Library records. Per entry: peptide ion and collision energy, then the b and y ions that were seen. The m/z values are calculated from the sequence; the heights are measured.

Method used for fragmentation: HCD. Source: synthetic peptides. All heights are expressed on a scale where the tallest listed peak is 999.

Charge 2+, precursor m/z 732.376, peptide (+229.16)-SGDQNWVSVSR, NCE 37
1202.600/40 (b9+)
1147.549/180 (y10+)
1103.532/160 (b8+)
1090.528/60 (y9+)
1016.500/210 (b7+)
975.501/739 (y8+)
917.431/440 (b6+)
847.442/110 (y7+)
733.399/140 (y6+)
731.352/999 (b5+)
617.309/240 (b4+)
547.320/130 (y5+)
489.251/899 (b3+)
488.254/40 (y8++)
448.251/210 (y4+)
374.224/80 (b2+)
361.219/70 (y3+)
317.202/170 (b1+)
262.151/140 (y2+)
175.119/490 (y1+)

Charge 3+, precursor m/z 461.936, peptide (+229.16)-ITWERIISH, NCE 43
1041.548/60 (y8+)
1028.609/30 (b6+)
940.500/40 (y7+)
915.525/20 (b5+)
759.424/240 (b4+)
754.421/40 (y6+)
630.381/230 (b3+)
625.378/20 (y5+)
614.866/30 (b8++)
571.350/60 (b7++)
514.808/90 (b6++)
458.266/719 (b5++)
356.193/30 (y3+)
343.254/300 (b1+)
243.109/230 (y2+)
156.077/999 (y1+)

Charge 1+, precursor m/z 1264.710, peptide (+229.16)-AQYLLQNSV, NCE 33
1147.631/90 (b8+)
1060.599/160 (b7+)
946.556/340 (b6+)
818.497/649 (b5+)
705.413/999 (b4+)
592.329/799 (b3+)
447.220/20 (y4+)
429.266/480 (b2+)
319.161/10 (y3+)
301.207/200 (b1+)
205.118/30 (y2+)

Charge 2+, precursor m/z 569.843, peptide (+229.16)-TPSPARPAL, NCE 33
839.494/20 (b6+)
808.468/669 (y8+)
711.415/30 (y7+)
683.393/70 (b5+)
624.383/60 (y6+)
515.303/200 (b3+)
504.295/110 (b8++)
468.777/20 (b7++)
456.293/20 (y4+)
420.250/769 (b6++)
404.737/20 (y8++)
331.218/999 (b1+)
300.192/290 (y3+)
203.139/20 (y2+)

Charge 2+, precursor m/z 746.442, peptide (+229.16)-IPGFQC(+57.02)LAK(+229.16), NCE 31
1149.629/999 (y8+)
1116.607/30 (b8+)
1052.576/30 (y7+)
1045.570/20 (b7+)
932.486/10 (b6+)
848.486/50 (y5+)
772.456/20 (b5+)
720.428/70 (y4+)
644.397/20 (b4+)
575.318/579 (y8++)
560.397/40 (y3+)
497.328/10 (b3+)
447.313/80 (y2+)
376.276/80 (y1+)
343.254/759 (b1+)

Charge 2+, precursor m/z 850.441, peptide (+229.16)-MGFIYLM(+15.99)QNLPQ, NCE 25
1456.753/180 (b10+)
1343.669/50 (b9+)
1229.626/20 (b8+)
1101.567/40 (b7+)
954.532/80 (b6+)
678.385/70 (b4+)
565.301/20 (b3+)
357.213/50 (y3+)
244.129/999 (y2+)
147.076/70 (y1+)

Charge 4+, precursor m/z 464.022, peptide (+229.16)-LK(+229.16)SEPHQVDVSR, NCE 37
937.485/10 (y8+)
916.587/30 (b4+)
840.432/40 (y7+)
703.373/260 (y6+)
575.853/210 (b6++)
575.315/290 (y5+)
560.322/20 (b11+++)
507.323/400 (b5++)
498.289/40 (b9+++)
476.246/240 (y4+)
469.246/60 (y8++)
458.797/999 (b4++)
426.924/70 (b7+++)
420.720/90 (y7++)
394.276/160 (b3++)
384.238/60 (b6+++)
361.219/260 (y3+)
350.760/60 (b2++)
343.254/20 (b1+)
262.151/60 (y2+)
175.119/140 (y1+)

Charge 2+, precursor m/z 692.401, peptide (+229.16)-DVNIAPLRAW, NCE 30
1039.605/300 (y9+)
952.567/70 (b7+)
940.536/240 (y8+)
826.493/150 (y7+)
742.430/819 (b5+)
713.409/400 (y6+)
671.393/450 (b4+)
642.372/360 (y5+)
590.356/360 (b9++)
558.308/310 (b3+)
554.837/999 (b8++)
444.266/250 (b2+)
432.235/60 (y3+)
345.197/569 (b1+)
276.134/130 (y2+)
205.097/100 (y1+)

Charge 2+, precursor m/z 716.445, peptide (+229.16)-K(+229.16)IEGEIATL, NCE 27
1199.740/50 (b7+)
1128.703/50 (b6+)
1015.619/30 (b5+)
829.555/20 (b3+)
700.512/20 (b2+)
650.897/959 (b8++)
600.374/999 (b7++)
587.428/20 (b1+)
564.855/509 (b6++)
508.313/220 (b5++)
304.187/20 (y3+)
233.150/120 (y2+)

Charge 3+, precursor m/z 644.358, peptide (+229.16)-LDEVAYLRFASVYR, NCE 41
1033.577/30 (b7+)
920.493/200 (b6+)
878.977/110 (b13++)
797.446/130 (b12++)
794.910/120 (y13++)
757.429/679 (b5+)
747.911/370 (b11++)
742.388/480 (y6+)
737.396/330 (y12++)
704.395/100 (b10++)
686.392/480 (b4+)
672.875/220 (y11++)
668.877/30 (b9++)
623.341/60 (y10++)
595.320/350 (y5+)
587.822/40 (y9++)
587.324/689 (b3+)
524.283/180 (y4+)
506.290/60 (y8++)
458.281/450 (b2+)
449.748/50 (y7++)
437.251/50 (y3+)
343.254/180 (b1+)
338.182/100 (y2+)
175.119/999 (y1+)

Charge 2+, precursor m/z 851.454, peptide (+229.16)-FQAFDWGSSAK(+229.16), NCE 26
1326.632/140 (b10+)
1325.669/180 (y10+)
1255.594/60 (b9+)
1197.610/200 (y9+)
1168.562/60 (b8+)
1126.573/180 (y8+)
1081.530/70 (b7+)
1024.509/150 (b6+)
979.505/210 (y7+)
864.478/879 (y6+)
838.430/999 (b5+)
723.403/180 (b4+)
678.398/270 (y5+)
663.338/10 (y10++)
621.377/90 (y4+)
576.334/210 (b3+)
534.345/90 (y3+)
505.297/250 (b2+)
447.313/100 (y2+)
377.239/260 (b1+)
376.276/190 (y1+)

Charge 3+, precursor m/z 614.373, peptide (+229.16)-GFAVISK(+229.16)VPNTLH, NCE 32
843.521/260 (b12++)
786.979/280 (b11++)
777.964/60 (y12++)
736.456/110 (b10++)
717.450/30 (b5+)
680.373/10 (y6+)
630.908/649 (b8++)
604.366/110 (b4+)
581.373/240 (b7++)
581.304/60 (y5+)
562.835/20 (y8++)
519.319/20 (y7++)
505.297/60 (b3+)
434.260/20 (b2+)
370.208/30 (y3+)
287.192/10 (b1+)
269.161/110 (y2+)
156.077/999 (y1+)